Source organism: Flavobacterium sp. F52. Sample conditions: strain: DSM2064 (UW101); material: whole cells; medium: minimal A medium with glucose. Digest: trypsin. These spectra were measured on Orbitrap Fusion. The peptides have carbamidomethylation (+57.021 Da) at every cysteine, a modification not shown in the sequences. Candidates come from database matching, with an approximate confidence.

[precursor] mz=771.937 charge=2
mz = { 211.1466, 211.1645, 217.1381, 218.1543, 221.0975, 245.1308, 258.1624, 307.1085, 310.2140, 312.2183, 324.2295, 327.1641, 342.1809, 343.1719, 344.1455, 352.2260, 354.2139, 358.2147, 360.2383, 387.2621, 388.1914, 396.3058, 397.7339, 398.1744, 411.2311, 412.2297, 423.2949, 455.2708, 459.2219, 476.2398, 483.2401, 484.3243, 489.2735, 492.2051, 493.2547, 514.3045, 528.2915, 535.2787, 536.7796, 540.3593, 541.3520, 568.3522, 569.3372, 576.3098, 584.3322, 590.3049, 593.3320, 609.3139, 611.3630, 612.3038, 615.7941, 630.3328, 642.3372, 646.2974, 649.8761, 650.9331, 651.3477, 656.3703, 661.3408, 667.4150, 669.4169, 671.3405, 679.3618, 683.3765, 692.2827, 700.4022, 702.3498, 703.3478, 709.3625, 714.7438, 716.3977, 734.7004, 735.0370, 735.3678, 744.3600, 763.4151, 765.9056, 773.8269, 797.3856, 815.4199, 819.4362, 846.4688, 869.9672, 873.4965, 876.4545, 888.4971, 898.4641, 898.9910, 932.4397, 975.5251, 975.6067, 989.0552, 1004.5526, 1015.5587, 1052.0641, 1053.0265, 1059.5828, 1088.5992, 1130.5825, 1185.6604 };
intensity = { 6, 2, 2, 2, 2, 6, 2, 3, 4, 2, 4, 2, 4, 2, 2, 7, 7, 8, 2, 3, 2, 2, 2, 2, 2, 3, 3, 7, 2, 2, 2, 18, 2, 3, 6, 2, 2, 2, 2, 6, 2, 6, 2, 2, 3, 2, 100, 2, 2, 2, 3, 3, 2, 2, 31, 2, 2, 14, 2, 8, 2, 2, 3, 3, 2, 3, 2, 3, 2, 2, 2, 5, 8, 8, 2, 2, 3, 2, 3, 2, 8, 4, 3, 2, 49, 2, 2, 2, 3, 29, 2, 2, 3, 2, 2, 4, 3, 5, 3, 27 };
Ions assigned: 484.3243 y4, 656.3703 y6 +GD, 819.4362 y7 +Y, 876.4545 y8 +G, 975.5251 y9 +V, 1088.5992 y10 +I, 1185.6604 y11 +P, 593.3320 y11^2, 649.8761 y12^2 +L, 245.1308 b2 +MI, 358.2147 b3 +L, 455.2708 b4 +P, 568.3522 b5 +I, 667.4150 b6 +V, 584.3322 y11-H2O^2, 217.1381 a2, 540.3593 a5, 763.4151 precursor-NH3^2, 310.2140 PIV internal, 324.2295 ILP internal, 423.2949 LPIV internal
Top candidate: MILPIVGYGDPVLR (prob. 99%)
Mods: none
Molecular formula: C72H119N17O18S
Theoretical neutral mass: 1541.8640 Da
Intensity explained: 61%
Bonds covered: 8 of 13
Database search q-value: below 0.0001
Source protein: Peptide deformylase (def, A0A1G5DVI7)
Position in protein: 1-14
Observed mass: 1541.859 Da
Residues whose order the peaks leave open: M1-I2, G9-D10, P11-R14